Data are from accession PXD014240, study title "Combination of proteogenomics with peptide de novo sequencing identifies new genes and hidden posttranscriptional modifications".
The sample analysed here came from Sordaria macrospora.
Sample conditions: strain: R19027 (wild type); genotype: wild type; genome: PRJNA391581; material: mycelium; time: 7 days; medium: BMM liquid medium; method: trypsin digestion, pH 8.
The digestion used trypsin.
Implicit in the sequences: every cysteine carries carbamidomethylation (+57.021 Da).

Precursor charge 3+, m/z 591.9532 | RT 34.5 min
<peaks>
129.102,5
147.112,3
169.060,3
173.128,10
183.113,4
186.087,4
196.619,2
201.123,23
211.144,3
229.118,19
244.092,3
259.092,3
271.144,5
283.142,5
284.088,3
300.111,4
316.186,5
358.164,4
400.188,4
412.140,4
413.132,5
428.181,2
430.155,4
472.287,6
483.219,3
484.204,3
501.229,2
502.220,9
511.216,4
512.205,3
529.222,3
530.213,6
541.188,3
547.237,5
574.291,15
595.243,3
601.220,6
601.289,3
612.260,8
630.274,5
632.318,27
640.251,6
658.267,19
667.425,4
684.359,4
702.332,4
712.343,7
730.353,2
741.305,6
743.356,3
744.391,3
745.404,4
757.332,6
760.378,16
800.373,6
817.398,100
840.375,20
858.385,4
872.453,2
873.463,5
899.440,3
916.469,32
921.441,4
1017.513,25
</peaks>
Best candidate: VEEGDQVTVGQCRPLS, probability 99%
Modified residues: only the fixed ones
Molecular formula: C72H120N22O28S
Precursor mass error: +0.8 ppm
Explained intensity: 69%
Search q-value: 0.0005
Source protein: Small ribosomal subunit protein uS17 N-terminal domain-containing protein (SMACR_02834, A0A8S8ZVD6)
Location: 122-137
Protein's organism: Sordaria macrospora
Stretches of unproven order: V1-E2, G4-D5, P14-S16
Fragment matches: int. GQ (186.087), a2+ (201.123), int. PL (211.144), b2+ (229.118), int. DQ (244.092), int. EE (259.092), y3+ (316.186), b3+ (358.164), int. EGDQ (430.155), y4+ (472.287), int. GQCR (502.220), b5-H2O+ (512.205), b5+ (530.213), a6+ (630.274), y5+ (632.318), b6-H2O+ (640.251), b6+ (658.267), y6-NH3+ (743.356), b7+ (757.332), y6+ (760.378), y7-NH3+ (800.373), y7+ (817.398), b8-H2O+ (840.375), b8+ (858.385), y8-NH3+ (899.440), y8+ (916.469), y9+ (1017.513)